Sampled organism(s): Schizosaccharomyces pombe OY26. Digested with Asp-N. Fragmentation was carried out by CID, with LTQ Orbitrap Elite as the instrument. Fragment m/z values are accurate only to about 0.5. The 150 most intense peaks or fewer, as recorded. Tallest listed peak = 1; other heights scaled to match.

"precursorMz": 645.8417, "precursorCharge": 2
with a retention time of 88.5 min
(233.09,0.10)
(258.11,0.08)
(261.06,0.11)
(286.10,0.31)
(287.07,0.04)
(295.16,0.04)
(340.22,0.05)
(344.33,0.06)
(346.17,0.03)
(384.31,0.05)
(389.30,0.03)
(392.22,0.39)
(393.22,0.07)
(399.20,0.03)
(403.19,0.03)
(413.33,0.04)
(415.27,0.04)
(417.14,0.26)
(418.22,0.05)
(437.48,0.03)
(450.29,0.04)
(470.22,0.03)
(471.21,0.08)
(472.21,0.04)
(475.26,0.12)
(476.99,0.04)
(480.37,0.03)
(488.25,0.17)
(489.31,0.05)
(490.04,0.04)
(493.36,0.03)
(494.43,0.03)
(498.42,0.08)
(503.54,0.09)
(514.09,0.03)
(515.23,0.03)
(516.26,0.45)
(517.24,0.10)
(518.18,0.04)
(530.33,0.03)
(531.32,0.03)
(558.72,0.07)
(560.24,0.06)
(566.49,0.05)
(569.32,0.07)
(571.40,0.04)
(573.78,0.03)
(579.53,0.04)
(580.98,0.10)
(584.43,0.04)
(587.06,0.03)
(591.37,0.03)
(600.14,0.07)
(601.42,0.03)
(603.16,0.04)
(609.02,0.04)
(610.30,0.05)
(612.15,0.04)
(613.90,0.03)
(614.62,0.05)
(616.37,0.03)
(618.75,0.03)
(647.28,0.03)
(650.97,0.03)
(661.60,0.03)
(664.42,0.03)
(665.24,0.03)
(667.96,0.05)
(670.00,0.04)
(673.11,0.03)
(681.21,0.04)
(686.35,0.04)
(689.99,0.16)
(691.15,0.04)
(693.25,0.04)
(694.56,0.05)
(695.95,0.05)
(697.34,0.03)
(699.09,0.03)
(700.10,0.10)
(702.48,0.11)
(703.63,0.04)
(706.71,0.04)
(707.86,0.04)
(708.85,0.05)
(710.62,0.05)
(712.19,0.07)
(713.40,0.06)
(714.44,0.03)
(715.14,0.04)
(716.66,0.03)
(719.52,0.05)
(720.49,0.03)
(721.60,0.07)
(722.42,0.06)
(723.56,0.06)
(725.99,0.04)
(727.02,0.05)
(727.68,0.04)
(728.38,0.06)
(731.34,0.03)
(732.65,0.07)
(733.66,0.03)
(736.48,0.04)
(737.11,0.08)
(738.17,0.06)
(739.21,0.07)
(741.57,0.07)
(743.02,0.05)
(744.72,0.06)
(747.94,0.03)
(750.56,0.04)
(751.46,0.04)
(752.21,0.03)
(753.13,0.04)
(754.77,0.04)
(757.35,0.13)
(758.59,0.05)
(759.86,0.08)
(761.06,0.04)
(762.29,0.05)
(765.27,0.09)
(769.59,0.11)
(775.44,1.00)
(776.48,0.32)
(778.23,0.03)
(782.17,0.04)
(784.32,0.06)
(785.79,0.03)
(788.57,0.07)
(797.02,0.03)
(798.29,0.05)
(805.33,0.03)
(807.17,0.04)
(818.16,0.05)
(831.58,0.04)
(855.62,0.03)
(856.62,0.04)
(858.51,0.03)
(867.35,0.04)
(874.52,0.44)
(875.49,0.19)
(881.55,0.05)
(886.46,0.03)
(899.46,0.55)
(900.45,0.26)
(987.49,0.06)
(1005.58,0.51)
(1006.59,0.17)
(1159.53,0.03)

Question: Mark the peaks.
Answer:
a(3) 258.11
b(3) 286.10
y(2) 295.16
y(3) 392.22
y(3) isotope 393.22
b(4)-H2O 399.20
b(4) 417.14
b(4) isotope 418.22
y(4)-H2O 475.26
a(5) 488.25
y(4) 493.36
y(9) 2+ 503.54
b(5) 516.26
b(5) isotope 517.24
y(7)-H2O 757.35
y(7) 775.44
y(7) isotope 776.48
y(8) 874.52
y(8) isotope 875.49
b(9) 899.46
b(9) isotope 900.45
y(9) 1005.58
y(9) isotope 1006.59
b(11) 1159.53

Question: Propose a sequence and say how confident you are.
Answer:
  DGIMVKPGTPYL 98%

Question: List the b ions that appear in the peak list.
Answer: b3, b4, b5, b9 and b11.

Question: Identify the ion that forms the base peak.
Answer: It is y(7) at m/z 775.44: the last 7 residues (KPGTPYL), charge 1+.

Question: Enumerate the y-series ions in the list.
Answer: y2, y3, y4, y7, y8 and y9.

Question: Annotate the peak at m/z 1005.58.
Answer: Assignment for m/z 1005.58: y(9), i.e. the last 9 residues (MVKPGTPYL), charge 1+.